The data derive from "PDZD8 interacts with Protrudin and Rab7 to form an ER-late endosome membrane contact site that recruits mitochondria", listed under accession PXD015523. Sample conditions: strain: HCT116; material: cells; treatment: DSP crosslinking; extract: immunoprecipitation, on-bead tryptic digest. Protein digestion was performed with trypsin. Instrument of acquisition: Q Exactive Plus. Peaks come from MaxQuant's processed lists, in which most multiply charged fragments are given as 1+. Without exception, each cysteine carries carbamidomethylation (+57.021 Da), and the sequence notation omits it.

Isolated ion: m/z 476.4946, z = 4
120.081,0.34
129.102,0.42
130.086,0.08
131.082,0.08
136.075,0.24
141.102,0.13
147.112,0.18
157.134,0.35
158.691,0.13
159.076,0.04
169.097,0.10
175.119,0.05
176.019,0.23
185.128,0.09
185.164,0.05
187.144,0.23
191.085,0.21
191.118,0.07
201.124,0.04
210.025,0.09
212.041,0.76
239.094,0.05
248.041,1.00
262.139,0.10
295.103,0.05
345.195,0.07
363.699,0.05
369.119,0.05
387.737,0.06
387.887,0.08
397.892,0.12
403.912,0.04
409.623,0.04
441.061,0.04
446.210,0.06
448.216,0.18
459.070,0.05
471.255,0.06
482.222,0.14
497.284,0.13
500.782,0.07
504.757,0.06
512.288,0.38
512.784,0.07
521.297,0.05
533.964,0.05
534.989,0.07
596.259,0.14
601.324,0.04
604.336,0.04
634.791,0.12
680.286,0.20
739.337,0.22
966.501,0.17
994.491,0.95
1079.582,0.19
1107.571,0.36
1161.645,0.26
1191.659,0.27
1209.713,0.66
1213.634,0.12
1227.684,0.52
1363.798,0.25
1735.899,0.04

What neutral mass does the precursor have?
Take the m/z, subtract 1.00728, multiply what remains by 4, and you get 1901.949 Da.

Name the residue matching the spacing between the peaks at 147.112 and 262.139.
For a gap of 115.027, the match is aspartate (D), with residue mass 115.027.

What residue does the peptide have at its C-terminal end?
It is lysine (K).

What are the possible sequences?
SADHKNLEVIVTNGYDK
Confidence: almost certain, 99%

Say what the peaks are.
994.491 [b(9)] | 129.102 [y(1)-H2O] | 1107.571 [b(10)] | 136.075 [imm Y] | 680.286 [y(6)-NH3] | 1079.582 [a(10)] | 448.216 [b(8)++] | 147.112 [y(1)] | 966.501 [a(9)] | 482.222 [y(4)] | 596.259 [y(5)] | 262.139 [y(2)] | 131.082 [a(2)] | 130.086 [y(1)-NH3] | 159.076 [b(2)]

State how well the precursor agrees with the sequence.
The calculated m/z comes out at 476.4944, for an error of +0.5 ppm.

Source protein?
Acyl-CoA-binding domain-containing protein 5 (ACBD5, Q5T8D3), residues 225 to 241.

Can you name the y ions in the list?
y1, y2, y4 and y5.